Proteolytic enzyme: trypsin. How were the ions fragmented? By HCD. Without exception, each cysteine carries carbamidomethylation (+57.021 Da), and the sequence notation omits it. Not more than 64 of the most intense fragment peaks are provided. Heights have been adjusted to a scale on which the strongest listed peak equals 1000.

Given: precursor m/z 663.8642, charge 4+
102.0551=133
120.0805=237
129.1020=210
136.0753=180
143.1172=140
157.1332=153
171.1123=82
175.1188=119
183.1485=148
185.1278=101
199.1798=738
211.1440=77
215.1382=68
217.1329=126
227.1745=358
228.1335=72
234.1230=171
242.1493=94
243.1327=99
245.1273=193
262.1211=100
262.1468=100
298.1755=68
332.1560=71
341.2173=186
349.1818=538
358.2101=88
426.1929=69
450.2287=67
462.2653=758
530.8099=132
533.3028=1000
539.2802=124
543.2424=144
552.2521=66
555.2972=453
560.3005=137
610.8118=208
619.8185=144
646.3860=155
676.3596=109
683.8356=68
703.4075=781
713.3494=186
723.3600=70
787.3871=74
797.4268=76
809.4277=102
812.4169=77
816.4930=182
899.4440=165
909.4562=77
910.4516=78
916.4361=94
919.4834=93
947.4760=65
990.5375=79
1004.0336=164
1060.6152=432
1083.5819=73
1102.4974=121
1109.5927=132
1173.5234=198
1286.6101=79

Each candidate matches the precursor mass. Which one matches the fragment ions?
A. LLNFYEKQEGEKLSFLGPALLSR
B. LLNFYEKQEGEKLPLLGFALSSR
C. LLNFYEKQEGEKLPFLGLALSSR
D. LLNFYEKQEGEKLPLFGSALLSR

Selected: C, LLNFYEKQEGEKLPFLGLALSSR. How many b and y ions match? 7 for A, 10 for B, 14 for C and 10 for D.

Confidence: confident
Labelled peaks: imm(E) at 102.0551; imm(F) at 120.0805; imm(Y) at 136.0753; int LG-CO at 143.1172; int LA-CO at 157.1332; int LG at 171.1123; y1 at 175.1188; int LP-CO at 183.1485; int LA at 185.1278; a2 at 199.1798; int LP at 211.1440; int PF-CO at 217.1329; b2 at 227.1745; int LN at 228.1335; int GLA at 242.1493; int PF at 245.1273; y2 at 262.1468; y3-NH3 at 332.1560; b3 at 341.2173; y3 at 349.1818; int LPF at 358.2101; y4 at 462.2653; y10++ at 530.8099; y5 at 533.3028; y6 at 646.3860; y7 at 703.4075; y21+++ at 809.4277; y8 at 816.4930; b17++ at 1004.0336; y10 at 1060.6152